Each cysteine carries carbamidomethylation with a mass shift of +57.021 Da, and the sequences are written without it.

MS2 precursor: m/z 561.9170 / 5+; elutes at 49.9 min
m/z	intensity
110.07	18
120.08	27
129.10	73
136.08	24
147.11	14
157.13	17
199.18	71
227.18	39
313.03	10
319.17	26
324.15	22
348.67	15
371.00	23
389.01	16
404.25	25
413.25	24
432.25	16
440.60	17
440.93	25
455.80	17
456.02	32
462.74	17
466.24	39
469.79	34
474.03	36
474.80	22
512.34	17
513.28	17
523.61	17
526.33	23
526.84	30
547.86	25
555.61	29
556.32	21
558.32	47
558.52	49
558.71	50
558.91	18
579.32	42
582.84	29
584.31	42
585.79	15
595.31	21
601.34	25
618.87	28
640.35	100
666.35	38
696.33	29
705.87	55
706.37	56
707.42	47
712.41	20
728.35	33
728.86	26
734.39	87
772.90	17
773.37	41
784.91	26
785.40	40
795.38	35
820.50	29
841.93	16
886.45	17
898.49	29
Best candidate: RIENAKILIANTGMDTDKIKIFGSR with an M+1 precursor, 0.90
Calculated mass: 2803.5378 Da
Matched intensity: 58%
Bonds covered: 18 of 24
Protein: T-complex protein 1 subunit beta (CCT2, P78371)
Location: 231-255
Taxon: Homo sapiens
Neutral mass: 2804.549 Da (M+1 peak)
Order not shown by the fragments: R1-N4, T16-D17, G23-R25
What each peak is:
ion	m/z
imm. F	120.08
int. IL-CO	199.18
int. IL	227.18
y3	319.17
b7-H2O++	404.25
b7++	413.25
y4	466.24
b8++	469.79
y8++	474.80
b4	513.28
y14+++	523.61
b9++	526.33
b9++ M+1	526.84
a5	556.32
p-NH3^5	558.32
p-NH3^5 M+1	558.52
p-NH3^5 M+2	558.71
p-NH3^5 M+3	558.91
y5	579.32
y10++	582.84
b5	584.31
b11++	618.87
y11++	640.35
y12++	705.87
y12++ M+1	706.37
y6	707.42
b6	712.41
y13++	734.39
y14++	784.91
y7	820.50
y15++	841.93

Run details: Sample species: Homo sapiens. The enzyme used for digestion was trypsin. Fragmentation mode: HCD.